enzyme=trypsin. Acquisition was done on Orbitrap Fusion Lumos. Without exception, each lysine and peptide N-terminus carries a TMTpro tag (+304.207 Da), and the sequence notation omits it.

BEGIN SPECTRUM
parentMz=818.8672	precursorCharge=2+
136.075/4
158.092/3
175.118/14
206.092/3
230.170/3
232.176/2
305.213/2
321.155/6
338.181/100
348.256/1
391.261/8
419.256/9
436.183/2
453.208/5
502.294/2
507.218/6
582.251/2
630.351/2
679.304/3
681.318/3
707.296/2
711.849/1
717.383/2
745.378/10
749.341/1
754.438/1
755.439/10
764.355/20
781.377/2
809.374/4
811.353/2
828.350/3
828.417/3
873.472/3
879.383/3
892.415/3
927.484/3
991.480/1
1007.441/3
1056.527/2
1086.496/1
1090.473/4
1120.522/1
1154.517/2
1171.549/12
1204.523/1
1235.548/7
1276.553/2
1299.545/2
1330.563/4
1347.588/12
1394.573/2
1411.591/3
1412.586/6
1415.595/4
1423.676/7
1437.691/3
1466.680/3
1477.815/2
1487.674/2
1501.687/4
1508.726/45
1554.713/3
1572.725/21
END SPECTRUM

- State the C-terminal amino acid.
  It is arginine (R).

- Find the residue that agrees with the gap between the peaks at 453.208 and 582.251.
  They sit 129.043 apart, and that matches glutamate (E) (residue mass 129.043).

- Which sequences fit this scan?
  #1 NM[Oxidation]QDM[Oxidation]VEDYR: 0.99

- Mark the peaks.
  338.181  y2+
764.355  y6-CH4SO+
175.118  y1+
745.378  b4-CH4SO+
419.256  b1+
391.261  a1+
1235.548  b8-CH4SO+
321.155  y2-NH3+
453.208  y3+
809.374  b4+
136.075  imm(Y)
681.318  y5+
158.092  y1-NH3+
828.350  y6+
892.415  b5-CH4SO+
1007.441  y8-CH4SO+
879.383  y7-CH4SO+
630.351  b3-CH4SO+
305.213  intact tag
781.377  a4+
502.294  b2-CH4SO+
436.183  y3-NH3+
1299.545  b8+
582.251  y4+
991.480  b6-CH4SO+
1120.522  b7-CH4SO+

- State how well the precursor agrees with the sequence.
  Theoretical m/z 818.8670; mass error +0.3 ppm.

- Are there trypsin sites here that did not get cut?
  Missed cleavages: none.

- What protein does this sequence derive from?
  Keratin, type II cytoskeletal 1 (KRT1, P04264, Homo sapiens), residues 258 to 267.

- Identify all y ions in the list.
  y1, y2, y3, y4, y5 and y6.